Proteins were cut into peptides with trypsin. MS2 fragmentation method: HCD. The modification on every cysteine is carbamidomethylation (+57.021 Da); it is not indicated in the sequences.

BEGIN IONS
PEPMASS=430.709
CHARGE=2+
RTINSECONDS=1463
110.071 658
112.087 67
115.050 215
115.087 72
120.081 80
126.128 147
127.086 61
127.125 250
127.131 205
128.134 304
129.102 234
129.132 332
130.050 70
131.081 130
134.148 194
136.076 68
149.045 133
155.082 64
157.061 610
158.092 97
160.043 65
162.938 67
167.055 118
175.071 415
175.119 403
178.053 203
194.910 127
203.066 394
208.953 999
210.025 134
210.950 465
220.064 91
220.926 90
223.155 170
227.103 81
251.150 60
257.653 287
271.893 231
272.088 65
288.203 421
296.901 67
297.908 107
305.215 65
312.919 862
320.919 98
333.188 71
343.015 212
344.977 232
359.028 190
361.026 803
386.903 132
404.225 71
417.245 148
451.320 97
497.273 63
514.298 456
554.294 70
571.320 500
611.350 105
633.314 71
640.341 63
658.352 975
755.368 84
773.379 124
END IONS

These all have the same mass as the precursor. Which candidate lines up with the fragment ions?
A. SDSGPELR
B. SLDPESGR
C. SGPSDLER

Option A, SDSGPELR. The b and y ion matches total 9 for A, 2 for B and 3 for C.

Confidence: secure, 99%
Fragment annotation: 112.087 R-NH3 immonium; 158.092 y1-NH3; 175.071 a2; 175.119 y1; 203.066 b2; 257.653 y4²⁺; 272.088 b3-H2O; 288.203 y2; 417.245 y3; 497.273 y4-NH3; 514.298 y4; 554.294 y5-NH3; 571.320 y5; 640.341 y6-H2O; 658.352 y6; 755.368 y7-H2O; 773.379 y7